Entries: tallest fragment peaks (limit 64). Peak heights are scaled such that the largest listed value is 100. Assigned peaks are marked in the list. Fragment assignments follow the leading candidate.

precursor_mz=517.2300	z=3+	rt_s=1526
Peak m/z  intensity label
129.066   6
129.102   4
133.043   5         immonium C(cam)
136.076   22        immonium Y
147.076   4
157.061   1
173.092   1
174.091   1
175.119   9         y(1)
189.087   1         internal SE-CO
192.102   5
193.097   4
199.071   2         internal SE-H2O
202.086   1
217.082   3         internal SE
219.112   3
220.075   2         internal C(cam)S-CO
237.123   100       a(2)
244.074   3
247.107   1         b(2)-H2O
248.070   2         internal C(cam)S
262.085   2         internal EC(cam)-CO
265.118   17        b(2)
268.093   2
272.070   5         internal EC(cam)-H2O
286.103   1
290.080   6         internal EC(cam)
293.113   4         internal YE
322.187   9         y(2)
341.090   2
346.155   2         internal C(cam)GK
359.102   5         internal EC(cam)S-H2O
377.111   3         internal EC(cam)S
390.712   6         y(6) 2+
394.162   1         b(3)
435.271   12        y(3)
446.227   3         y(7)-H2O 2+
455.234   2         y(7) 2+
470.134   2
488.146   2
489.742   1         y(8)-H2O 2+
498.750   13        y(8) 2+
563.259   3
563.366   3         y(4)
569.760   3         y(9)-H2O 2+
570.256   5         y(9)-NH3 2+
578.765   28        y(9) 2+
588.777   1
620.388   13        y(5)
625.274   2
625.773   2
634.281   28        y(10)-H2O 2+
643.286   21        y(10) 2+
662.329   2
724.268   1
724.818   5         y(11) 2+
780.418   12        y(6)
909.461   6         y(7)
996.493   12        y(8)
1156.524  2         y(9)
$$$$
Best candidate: TYEC(cam)SEC(cam)GKLFR - 99%
PTMs: carbamidomethylation on C4 and carbamidomethylation on C7 | Formula: C65H100N18O22S2 | Theoretical neutral mass: 1548.6701 Da | Explained intensity: 88% | Cleavages seen: 11 of 11 | Precursor neutral mass: 1548.668 Da | Residues whose order the peaks leave open: none

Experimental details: Note that fragmentation was by HCD. No biological sample was used; the peptides were synthesised.